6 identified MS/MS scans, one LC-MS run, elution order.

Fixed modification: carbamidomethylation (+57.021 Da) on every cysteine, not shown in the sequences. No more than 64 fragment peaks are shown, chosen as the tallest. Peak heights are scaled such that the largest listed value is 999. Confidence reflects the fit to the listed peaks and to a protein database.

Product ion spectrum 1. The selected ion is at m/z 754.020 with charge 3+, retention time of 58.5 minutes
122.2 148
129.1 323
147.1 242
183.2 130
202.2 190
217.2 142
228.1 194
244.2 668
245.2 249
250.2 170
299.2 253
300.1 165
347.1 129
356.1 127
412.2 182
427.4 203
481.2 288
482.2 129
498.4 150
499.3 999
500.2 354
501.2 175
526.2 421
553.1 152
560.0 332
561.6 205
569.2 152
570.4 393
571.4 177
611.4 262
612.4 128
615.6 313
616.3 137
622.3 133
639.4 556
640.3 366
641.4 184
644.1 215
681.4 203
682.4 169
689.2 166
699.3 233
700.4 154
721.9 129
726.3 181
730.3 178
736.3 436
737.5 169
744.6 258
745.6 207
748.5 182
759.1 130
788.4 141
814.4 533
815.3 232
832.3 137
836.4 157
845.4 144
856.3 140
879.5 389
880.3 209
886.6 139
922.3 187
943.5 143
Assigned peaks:
m/z 147.1: y1
m/z 244.2: y2
m/z 499.3: y5
m/z 250.2: y5++
m/z 570.4: y6
m/z 699.3: y7
m/z 814.4: y8
m/z 943.5: y9
m/z 228.1: b2
m/z 299.2: b3
m/z 427.4: b4
m/z 526.2: b5
m/z 639.4: b6
m/z 886.6: b8
m/z 845.4: b15++
m/z 129.1: y1-H2O
m/z 611.4: a6
m/z 500.2: y5 isotope
m/z 571.4: y6 isotope
m/z 815.3: y8 isotope
Proposed sequence: KVAQVLSCEGEDEDEAPGTPK as its M+1 isotope 99%
Modified residues: only the fixed ones
Chemical formula: C93H151N25O38S
Organism: Mus musculus

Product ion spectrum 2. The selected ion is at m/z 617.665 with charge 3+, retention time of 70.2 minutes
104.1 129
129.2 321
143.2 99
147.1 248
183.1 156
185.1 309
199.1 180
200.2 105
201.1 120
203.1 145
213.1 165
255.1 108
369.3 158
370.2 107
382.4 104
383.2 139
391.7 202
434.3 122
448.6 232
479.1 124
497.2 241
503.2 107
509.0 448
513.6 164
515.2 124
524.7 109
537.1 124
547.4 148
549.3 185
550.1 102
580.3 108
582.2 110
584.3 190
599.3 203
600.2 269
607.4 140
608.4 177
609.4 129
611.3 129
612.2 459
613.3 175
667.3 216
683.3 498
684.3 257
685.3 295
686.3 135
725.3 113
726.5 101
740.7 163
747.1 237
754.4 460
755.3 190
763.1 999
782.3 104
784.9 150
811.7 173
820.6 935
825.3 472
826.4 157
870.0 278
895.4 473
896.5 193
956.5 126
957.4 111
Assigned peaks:
m/z 147.1: y1
m/z 383.2: y3
m/z 497.2: y5
m/z 612.2: y6
m/z 683.3: y7
m/z 754.4: y8
m/z 825.3: y9
m/z 956.5: y10
m/z 584.3: b6
m/z 685.3: b7
m/z 782.3: b8
m/z 391.7: b8++
m/z 895.4: b9
m/z 448.6: b9++
m/z 549.3: b11++
m/z 667.3: b7-H2O
m/z 143.2: a2
m/z 104.1: Imm-M
m/z 613.3: y6 isotope
m/z 684.3: y7 isotope
m/z 686.3: b7 isotope
m/z 755.3: y8 isotope
m/z 826.4: y9 isotope
m/z 896.5: b9 isotope
Proposed sequence: GIKGDITPLMAAAN[Deamidated]GGHVK 95%
Modified residues: deamidation on N14
Chemical formula: C80H135N23O25S
Organism: Mus musculus

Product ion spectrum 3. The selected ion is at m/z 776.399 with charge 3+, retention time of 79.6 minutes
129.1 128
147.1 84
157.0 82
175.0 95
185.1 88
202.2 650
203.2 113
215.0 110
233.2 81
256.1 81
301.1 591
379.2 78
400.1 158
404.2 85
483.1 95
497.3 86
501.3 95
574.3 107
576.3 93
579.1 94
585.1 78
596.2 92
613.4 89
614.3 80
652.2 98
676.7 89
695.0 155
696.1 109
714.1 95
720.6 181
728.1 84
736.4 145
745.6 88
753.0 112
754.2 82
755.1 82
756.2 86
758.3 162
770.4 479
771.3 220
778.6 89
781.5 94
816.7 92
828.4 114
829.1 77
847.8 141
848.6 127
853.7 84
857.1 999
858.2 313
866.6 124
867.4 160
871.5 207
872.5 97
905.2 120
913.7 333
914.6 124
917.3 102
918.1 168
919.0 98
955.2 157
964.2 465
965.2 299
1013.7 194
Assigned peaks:
m/z 175.0: y1
m/z 404.2: y4
m/z 574.3: y6
m/z 871.5: y9
m/z 585.1: y11++
m/z 720.6: y14++
m/z 828.4: y16++
m/z 857.1: y17++
m/z 913.7: y18++
m/z 964.2: y19++
m/z 1013.7: y20++
m/z 202.2: b2
m/z 301.1: b3
m/z 400.1: b4
m/z 501.3: b5
m/z 157.0: y1-H2O
m/z 185.1: b2-NH3
m/z 872.5: y9 isotope
Proposed sequence: SNVVTIGTDSAICHTPVVAGTAR as its M+1 isotope 99%
Modified residues: only the fixed ones
Chemical formula: C97H164N30O34S
Organism: Mus musculus

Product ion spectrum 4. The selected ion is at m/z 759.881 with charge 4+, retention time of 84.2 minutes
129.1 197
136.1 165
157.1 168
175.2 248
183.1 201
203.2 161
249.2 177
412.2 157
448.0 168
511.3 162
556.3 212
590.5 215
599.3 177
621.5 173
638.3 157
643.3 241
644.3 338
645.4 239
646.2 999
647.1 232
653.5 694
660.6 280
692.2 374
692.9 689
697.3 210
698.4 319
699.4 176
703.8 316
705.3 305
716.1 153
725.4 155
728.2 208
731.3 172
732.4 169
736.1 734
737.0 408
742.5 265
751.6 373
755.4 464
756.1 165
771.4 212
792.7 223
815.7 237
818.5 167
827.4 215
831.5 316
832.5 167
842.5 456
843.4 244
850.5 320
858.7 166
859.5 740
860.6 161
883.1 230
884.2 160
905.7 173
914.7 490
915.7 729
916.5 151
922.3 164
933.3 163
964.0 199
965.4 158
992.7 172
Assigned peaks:
m/z 175.2: y1
m/z 638.3: y5
m/z 965.4: y8
m/z 736.1: y13++
m/z 792.7: y14++
m/z 914.7: y16++
m/z 964.0: y17++
m/z 599.3: b5
m/z 698.4: b6
m/z 842.5: b8
m/z 827.4: b16++
m/z 157.1: y1-H2O
m/z 992.7: b19++ or y18++
m/z 755.4: precursor-H2O++++
m/z 699.4: b6 isotope
m/z 843.4: b8 isotope
Proposed sequence: LRETVVSGPLGVEDISPSM[Oxidation]SPDDKSFTR as its M+1 isotope 98%
Modified residues: oxidation on M19
Chemical formula: C129H211N35O47S
Organism: Mus musculus

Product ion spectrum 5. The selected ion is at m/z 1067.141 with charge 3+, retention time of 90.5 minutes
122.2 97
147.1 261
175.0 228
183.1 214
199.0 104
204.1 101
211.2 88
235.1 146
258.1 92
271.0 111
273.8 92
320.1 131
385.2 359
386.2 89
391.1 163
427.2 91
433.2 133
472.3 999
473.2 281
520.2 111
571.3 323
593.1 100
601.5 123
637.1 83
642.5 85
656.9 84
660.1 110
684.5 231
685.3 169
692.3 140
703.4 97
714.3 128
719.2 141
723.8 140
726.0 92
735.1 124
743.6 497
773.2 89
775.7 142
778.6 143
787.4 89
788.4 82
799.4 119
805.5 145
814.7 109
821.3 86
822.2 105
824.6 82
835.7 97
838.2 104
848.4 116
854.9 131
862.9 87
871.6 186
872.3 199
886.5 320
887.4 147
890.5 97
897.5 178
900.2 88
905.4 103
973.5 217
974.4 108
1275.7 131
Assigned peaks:
m/z 175.0: y1
m/z 385.2: y3
m/z 472.3: y4
m/z 571.3: y5
m/z 684.5: y6
m/z 799.4: y7
m/z 886.5: y8
m/z 973.5: y9
m/z 1275.7: y12
m/z 743.6: y14++
m/z 235.1: b2
m/z 838.2: b8
m/z 391.1: b4-H2O
m/z 520.2: b5-H2O
m/z 821.3: b8-NH3
m/z 848.4: b18-H2O++
m/z 386.2: y3 isotope
m/z 473.2: y4 isotope
m/z 887.4: y8 isotope
m/z 974.4: y9 isotope
Proposed sequence: SM[Oxidation]SSEGENSEGSDGGAQSPLSNTSSDLVSPLR as its M+1 isotope 90%
Modified residues: oxidation on M2
Chemical formula: C125H204N38O58S
Organism: Mus musculus

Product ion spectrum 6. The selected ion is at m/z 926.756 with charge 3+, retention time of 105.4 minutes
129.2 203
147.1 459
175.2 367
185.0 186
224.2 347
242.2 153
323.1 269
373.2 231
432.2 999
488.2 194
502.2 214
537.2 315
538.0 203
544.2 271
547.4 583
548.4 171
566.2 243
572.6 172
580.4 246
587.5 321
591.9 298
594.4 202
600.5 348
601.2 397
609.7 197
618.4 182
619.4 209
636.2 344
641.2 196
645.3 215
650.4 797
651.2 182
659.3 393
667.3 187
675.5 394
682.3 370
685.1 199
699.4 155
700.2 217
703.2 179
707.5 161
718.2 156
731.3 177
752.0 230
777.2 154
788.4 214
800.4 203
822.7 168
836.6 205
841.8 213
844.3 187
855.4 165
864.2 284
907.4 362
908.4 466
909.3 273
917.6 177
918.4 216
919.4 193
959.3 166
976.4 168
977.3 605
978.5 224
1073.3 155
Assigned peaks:
m/z 175.2: y1
m/z 432.2: y4
m/z 547.4: y5
m/z 675.5: y6
m/z 788.4: y7
m/z 976.4: y9
m/z 682.3: y13++
m/z 1073.3: y21++
m/z 864.2: b7
m/z 977.3: b8
m/z 566.2: b10++
m/z 609.7: b11++
m/z 659.3: b12++
m/z 731.3: b6-H2O or y14++
m/z 548.4: y5 isotope
m/z 978.5: b8 isotope
Proposed sequence: SM[Oxidation]DHFDDIGPSVVMASPGMIQN[Deamidated]GLSR 98%
Modified residues: oxidation on M2 and deamidation on N22
Chemical formula: C116H184N32O41S3
Organism: Mus musculus

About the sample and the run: The sample was sourced from Mus musculus. The study asks how the piRNA-guided protein MIWI2 directs de novo DNA methylation of young transposable elements in male foetal germ cells. Anti-HA affinity purifications from foetal testes of mice carrying HA-tagged SPOCD1 were compared with the same purification from wild-type testes to find SPOCD1-associated proteins, with lysates treated with benzonase. Recorded for this sample: material: foetal testis; time: embryonic day 16.5; genotype: wild type; treatment: benzonase; extract: anti-HA immunoprecipitation. The digestion used trypsin. The instrument in this experiment was Orbitrap Fusion Lumos; ions were fragmented by HCD. Fragment tolerance: 0.5 m/z.